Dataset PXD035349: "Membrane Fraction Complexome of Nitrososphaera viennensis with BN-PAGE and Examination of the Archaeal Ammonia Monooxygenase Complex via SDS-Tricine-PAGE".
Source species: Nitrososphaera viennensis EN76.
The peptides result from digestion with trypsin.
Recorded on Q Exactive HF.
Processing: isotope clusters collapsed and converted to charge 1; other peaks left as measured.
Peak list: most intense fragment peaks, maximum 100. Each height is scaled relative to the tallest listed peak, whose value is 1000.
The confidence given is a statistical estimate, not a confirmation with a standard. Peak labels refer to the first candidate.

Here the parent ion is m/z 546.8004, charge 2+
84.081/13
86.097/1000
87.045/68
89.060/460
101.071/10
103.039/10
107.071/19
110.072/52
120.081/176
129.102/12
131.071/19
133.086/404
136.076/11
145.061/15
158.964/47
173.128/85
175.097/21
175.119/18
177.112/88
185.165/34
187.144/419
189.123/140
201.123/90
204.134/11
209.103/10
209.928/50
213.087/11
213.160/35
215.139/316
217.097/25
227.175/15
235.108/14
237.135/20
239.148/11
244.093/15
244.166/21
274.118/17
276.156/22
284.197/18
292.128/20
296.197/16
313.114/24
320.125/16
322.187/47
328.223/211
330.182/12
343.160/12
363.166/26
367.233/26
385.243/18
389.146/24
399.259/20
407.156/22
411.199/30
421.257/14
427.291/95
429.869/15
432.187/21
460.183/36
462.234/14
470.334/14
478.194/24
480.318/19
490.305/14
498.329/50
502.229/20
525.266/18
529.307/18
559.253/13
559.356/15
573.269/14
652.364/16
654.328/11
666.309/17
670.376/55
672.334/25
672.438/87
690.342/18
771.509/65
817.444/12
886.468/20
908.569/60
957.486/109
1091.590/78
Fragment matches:
| m/z | ion |
|---|---|
| 189.123 | y2 |
| 276.156 | y3 |
| 666.309 | y7 |
| 215.139 | b2 |
| 328.223 | b3 |
| 427.291 | b4 |
| 498.329 | b5 |
| 670.376 | b7 |
| 817.444 | b8 |
| 462.234 | y5-H2O |
| 480.318 | b5-H2O |
| 652.364 | b7-H2O |
| 886.468 | b9-H2O |
| 187.144 | a2 |
| 470.334 | a5 |
| 173.128 | int(SL-CO) |
| 185.165 | int(IV-CO) |
| 201.123 | int(SL) |
| 213.160 | int(IV) |
| 217.097 | int(FS-H2O) |
| 227.175 | int(II) |
| 235.108 | int(FS) |
| 244.093 | int(AN[Deamidated]G) |
| 274.118 | int(GFS-H2O) |
| 284.197 | int(IVA) |
| 292.128 | int(GFS) |
| 320.125 | int(N[Deamidated]GF) |
| 343.160 | int(VAN[Deamidated]G) |
| 407.156 | int(N[Deamidated]GFS) |
| 86.097 | immonium L/I |
| 120.081 | immonium F |
Peptide matches: {"TIIVAN[Deamidated]GFSLG": 0.99}
Mods: deamidation on N6
Calculated monoisotopic mass: 1091.5863 Da
Precursor error: -0.0 ppm
Backbone bonds with an ion: 7 of 10
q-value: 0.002
Protein's organism: Nitrososphaera viennensis
Stretches of unproven order: T1-I2, N6-G7, L10-G11